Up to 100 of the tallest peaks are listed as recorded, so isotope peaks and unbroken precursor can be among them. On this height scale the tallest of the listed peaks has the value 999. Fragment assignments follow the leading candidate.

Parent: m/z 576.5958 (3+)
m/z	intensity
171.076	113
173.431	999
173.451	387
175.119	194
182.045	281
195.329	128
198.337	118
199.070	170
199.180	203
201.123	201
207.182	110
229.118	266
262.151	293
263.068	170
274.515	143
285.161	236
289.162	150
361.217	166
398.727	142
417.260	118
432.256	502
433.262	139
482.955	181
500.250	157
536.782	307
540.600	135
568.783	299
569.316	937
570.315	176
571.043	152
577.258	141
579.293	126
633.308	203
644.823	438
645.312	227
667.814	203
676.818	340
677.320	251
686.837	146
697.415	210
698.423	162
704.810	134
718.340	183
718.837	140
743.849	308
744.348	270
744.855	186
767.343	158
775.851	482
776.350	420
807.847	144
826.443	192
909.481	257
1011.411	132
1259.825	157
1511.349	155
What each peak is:
175.119 → y1 +R
262.151 → y2 +S
361.217 → y3 +V
432.256 → y4 +A
569.316 → y5 +H
285.161 → y5(2+)
697.415 → y6 +K
826.443 → y7 +E
568.783 → y9(2+) +YM[Oxidation]
633.308 → y10(2+) +E
676.818 → y11(2+) +S
807.847 → y13(2+) +DM[Oxidation]
229.118 → b2 +ID
536.782 → y9-CH4SO(2+)
667.814 → y11-H2O(2+)
775.851 → y13-CH4SO(2+)
201.123 → a2
433.262 → y4 M+1
570.315 → y5 M+1
677.320 → y11(2+) M+1
698.423 → y6 M+1
776.350 → y13-CH4SO(2+) M+1
Best match: IDM[Oxidation]SEYM[Oxidation]EKHAVSR (99%)
Monoisotopic mass: 1726.7655 Da; Error: +0.1 ppm; Measured neutral mass: 1726.766 Da; Order not fixed by the main ion series: Y6-M7

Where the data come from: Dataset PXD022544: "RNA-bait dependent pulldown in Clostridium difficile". organism=Clostridioides difficile 630. Recorded for this sample: strain: 630; material: cell lysate; extract: RNA-bait pull-down eluate (streptavidin beads). The protease used was trypsin. Measured on Orbitrap Fusion (HCD).